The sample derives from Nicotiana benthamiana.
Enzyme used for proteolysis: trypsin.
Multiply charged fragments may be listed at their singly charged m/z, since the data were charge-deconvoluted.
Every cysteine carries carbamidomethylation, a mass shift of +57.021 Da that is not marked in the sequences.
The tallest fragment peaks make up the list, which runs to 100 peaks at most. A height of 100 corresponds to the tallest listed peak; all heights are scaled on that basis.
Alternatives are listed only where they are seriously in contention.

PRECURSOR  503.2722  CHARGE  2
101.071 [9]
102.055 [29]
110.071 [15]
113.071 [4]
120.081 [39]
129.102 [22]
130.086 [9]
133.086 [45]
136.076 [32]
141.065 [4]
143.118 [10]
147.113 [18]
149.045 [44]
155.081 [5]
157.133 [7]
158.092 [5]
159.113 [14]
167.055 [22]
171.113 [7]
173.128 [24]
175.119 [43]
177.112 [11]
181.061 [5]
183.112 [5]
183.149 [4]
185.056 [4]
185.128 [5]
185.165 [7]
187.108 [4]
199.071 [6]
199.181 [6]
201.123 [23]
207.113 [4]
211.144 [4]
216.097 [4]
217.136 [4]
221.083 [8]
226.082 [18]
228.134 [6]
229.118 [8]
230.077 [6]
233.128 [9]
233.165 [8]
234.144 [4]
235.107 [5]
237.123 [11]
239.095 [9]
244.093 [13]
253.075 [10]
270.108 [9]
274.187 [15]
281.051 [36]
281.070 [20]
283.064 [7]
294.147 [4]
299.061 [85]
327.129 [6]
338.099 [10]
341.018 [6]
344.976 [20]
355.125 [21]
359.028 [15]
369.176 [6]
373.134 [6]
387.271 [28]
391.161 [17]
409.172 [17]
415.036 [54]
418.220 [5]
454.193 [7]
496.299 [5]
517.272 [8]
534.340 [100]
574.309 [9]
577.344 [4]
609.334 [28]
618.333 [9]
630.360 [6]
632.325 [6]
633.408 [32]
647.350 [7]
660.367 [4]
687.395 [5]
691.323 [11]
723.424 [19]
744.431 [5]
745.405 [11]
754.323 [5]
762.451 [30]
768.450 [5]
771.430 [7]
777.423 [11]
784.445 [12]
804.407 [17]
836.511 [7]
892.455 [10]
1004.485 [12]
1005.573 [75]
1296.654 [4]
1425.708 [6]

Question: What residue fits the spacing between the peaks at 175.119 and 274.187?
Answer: Taking the difference yields 99.068, in agreement with valine (V), residue mass 99.068.

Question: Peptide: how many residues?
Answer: It has 8 residues.

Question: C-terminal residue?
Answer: Arginine [R].

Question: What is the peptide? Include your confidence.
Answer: ENEVFLVR [99%]

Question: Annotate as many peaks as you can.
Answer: y4 534.34; y1 175.12; Imm-F 120.08; y5 633.41; y6 762.45; a1 102.06; y3 387.27; b3-H2O 355.13; b2-H2O 226.08; y2 274.19; b2 244.09; b4-H2O 454.19; b3 373.13; y1-NH3 158.09; a2 216.10

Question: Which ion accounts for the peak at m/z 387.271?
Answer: m/z 387.271 represents y3, namely the last 3 residues (LVR), charge 1+.

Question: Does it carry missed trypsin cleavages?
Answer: No missed cleavages.

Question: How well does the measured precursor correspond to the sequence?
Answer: With a calculated m/z of 503.2718, the error comes to +0.7 ppm.

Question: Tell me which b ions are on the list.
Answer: b2 and b3.